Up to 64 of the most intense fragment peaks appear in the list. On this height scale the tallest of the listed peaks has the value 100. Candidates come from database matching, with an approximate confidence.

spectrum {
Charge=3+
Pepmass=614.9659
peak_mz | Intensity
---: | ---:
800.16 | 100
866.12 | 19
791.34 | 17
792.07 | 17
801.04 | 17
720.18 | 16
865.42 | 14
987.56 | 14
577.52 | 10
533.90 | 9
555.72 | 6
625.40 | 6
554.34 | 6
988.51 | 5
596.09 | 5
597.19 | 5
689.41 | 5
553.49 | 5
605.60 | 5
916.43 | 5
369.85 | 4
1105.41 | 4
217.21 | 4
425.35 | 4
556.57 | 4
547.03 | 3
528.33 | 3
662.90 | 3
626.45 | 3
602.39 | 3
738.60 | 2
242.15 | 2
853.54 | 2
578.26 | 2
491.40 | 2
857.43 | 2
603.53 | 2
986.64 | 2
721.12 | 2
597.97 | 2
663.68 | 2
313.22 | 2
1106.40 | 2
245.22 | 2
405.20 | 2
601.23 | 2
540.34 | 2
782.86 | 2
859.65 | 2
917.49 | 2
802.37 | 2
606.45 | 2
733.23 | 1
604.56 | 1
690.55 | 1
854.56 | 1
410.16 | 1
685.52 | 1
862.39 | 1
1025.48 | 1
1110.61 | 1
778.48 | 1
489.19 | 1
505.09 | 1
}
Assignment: IMC(cam)NVDEKDIAEHLR
Assignment confidence: 99%
Modifications: carbamidomethylation on C3 | Matched intensity: 57% | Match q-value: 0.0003 | Order not shown by the fragments: V5-E7, H13-R15
Peak identities: 217.21 (a2+), 313.22 (y5++), 369.85 (y6++), 425.35 (y3+), 533.90 (y13+++), 553.49 (b9++), 554.34 (y4+), 577.52 (y14+++), 625.40 (y5+), 626.45 (y5+ M+1), 662.90 (y11++), 720.18 (y12++), 738.60 (y6+), 791.34 (y13-H2O++ or y13-NH3++), 800.16 (y13++), 853.54 (y7+), 854.56 (y7+ M+1), 862.39 (b7+), 865.42 (y14++), 1105.41 (b9+), 1106.40 (b9+ M+1)

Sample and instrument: The specimen is from Oryza sativa. Conditions of this sample: material: undifferentiated cultured cells; extract: tryptic digest. The digest was prepared with trypsin. MS/MS acquired on LTQ Orbitrap. Expect fragment mass errors of up to 0.5 m/z.